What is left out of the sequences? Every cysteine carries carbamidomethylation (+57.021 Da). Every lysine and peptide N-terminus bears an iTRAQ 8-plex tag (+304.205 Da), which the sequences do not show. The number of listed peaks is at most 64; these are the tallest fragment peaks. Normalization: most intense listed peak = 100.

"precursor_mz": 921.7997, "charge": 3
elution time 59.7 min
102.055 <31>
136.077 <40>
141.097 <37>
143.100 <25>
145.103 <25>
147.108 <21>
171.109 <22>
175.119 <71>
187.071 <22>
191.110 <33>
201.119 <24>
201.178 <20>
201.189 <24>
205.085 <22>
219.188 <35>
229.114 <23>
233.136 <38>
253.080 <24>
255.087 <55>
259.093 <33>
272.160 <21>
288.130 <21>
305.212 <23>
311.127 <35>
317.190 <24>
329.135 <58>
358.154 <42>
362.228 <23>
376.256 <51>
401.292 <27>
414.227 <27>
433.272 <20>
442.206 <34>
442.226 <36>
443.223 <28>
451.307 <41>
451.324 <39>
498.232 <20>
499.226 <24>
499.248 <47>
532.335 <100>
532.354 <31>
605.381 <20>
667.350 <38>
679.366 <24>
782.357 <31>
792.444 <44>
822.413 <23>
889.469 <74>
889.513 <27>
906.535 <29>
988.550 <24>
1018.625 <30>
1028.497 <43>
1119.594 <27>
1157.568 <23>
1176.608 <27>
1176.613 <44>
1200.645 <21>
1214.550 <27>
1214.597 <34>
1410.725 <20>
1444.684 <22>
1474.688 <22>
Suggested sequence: AGVPMEVMGLM[Oxidation]LGEFVDEYTVR (99%)
Mods: oxidation on M11
Monoisotopic mass: 2762.3636 Da
Precursor mass error: +4.9 ppm
Bond coverage: 14 of 21
Residues whose order the peaks leave open: P4-E6, M11-L12, F15-V16, E18-V21
Peak identities:
102.06,immonium E
136.08,immonium Y
175.12,y1+
305.21,tag ion
376.26,b1+
433.27,b2+
532.34,b3+
667.35,y5+
782.36,y6+
889.47,b6+
988.55,b7+
1028.50,y8+
1119.59,b8+
1157.57,y9+
1176.61,b9+
1214.55,y10+
1474.69,y12+

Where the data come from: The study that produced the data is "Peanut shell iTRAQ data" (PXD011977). In terms of species, the sample is from Arachis hypogaea. The sample: run type: fraction series; material: shell; extract: high-pH reversed-phase peptide fraction; itraq channels: mixed treatment conditions. Proteins were proteolysed with trypsin. Note that the instrument was TripleTOF 5600.